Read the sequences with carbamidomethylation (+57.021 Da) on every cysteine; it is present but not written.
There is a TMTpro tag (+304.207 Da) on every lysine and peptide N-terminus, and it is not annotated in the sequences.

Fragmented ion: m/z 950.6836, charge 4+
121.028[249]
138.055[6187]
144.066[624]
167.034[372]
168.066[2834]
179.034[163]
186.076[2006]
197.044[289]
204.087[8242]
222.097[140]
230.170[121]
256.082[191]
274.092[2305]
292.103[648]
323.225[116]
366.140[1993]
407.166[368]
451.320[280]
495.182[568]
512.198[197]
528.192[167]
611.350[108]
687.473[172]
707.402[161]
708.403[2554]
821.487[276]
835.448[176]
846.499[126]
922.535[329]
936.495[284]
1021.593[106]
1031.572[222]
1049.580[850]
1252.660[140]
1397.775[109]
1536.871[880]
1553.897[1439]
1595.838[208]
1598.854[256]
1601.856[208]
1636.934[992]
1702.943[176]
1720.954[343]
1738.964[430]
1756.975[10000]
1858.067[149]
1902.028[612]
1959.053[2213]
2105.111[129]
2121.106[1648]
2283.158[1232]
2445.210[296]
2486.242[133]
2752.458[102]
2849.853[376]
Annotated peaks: y1 +K (451.320) | y2 +C (611.350) | y3 +P (708.403) | y4 +L (821.487) | y5 +T (922.535) | b6 (846.499) | HexNAc fragment (138.055) | HexNAc fragment (144.066) | HexNAc-2H2O (168.066) | HexNAc-H2O (186.076) | HexNAc (204.087) | NeuAc-H2O (274.092) | NeuAc (292.103) | HexHexNAc (366.140) | Hex2HexNAc (528.192) | Y0 (1553.897) | Y1 (1756.975)
Sequence: GGNVTLPCK, glycosylated (about 2246 Da of glycan, composition uncertain)
Estimated probability: 90%

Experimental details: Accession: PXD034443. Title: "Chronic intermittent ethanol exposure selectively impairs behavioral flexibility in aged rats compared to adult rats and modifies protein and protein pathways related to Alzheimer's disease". Origin (species): Rattus norvegicus. Digest: trypsin. The instrument used was Q Exactive HF.